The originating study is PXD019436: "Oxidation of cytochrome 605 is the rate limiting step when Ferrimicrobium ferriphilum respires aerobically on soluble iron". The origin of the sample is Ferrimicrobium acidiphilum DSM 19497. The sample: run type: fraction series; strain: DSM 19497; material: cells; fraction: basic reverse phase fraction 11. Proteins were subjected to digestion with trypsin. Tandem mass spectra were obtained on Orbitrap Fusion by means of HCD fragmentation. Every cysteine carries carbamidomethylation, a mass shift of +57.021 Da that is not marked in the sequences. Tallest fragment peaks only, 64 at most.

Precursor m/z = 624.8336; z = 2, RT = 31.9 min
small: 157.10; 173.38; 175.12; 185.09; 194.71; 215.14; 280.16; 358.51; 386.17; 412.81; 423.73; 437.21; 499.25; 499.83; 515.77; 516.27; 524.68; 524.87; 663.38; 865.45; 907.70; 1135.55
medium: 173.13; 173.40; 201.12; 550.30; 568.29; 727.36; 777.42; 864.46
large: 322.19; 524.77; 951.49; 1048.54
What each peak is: y1+ +R at 175.12, y2+ +F at 322.19, y3+ +D at 437.21, y4+ +I at 550.30, y5+ +I at 663.38, y6+ +N at 777.42, y7+ +S at 864.46, y8+ +S at 951.49, y9+ +P at 1048.54, y9++ at 524.77, y10++ +S at 568.29, b2+ +LS at 201.12, y7-H2O++ at 423.73, y9-H2O++ at 515.77, y9-NH3++ at 516.27, b3-H2O+ at 280.16, a2+ at 173.13, int. SP-CO at 157.10, int. SP at 185.09, int. PSSN at 386.17, int. PSSNI at 499.25
Top candidate: LSPSSNIIDFR
Probability correct: 0.99
Alternative assignments: -
Molecular formula: C55H89N15O18
Monoisotopic mass: 1247.6510 Da
Precursor mass error: +1.3 ppm
Cleavages seen: 10 of 10
Stretches of unproven order: none